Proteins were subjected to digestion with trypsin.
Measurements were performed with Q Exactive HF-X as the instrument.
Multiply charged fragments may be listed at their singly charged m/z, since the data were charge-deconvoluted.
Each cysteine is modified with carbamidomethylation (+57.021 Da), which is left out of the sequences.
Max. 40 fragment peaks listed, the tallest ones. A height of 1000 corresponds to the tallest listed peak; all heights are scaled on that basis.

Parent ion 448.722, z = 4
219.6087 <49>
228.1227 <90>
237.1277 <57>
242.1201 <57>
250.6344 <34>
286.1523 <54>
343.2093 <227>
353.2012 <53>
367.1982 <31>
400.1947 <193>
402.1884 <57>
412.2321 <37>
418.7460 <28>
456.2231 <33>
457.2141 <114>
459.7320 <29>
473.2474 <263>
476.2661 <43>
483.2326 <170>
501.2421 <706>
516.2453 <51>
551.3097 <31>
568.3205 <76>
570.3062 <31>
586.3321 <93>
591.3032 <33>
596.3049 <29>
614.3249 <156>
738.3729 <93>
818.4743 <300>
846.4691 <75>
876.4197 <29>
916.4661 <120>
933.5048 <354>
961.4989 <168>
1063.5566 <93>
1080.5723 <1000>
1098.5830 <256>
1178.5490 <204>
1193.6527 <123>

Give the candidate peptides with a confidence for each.
RENTLFDIHRS(ph)PAR [very strong, 99%]

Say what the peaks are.
b4-H2O++ = 242.1201, b2+ = 286.1523, y3+ = 343.2093, y6-H3PO4++ = 353.2012, b3+ = 400.1947, y6++ = 402.1884, y4-H3PO4+ = 412.2321, a4+ = 473.2474, b4-H2O+ = 483.2326, b4+ = 501.2421, y8++ = 516.2453, a5+ = 586.3321, b5+ = 614.3249, y7-H3PO4+ = 818.4743, b7+ = 876.4197, y8-H3PO4+ = 933.5048, y9-H3PO4+ = 1080.5723, y9+ = 1178.5490, y10-H3PO4+ = 1193.6527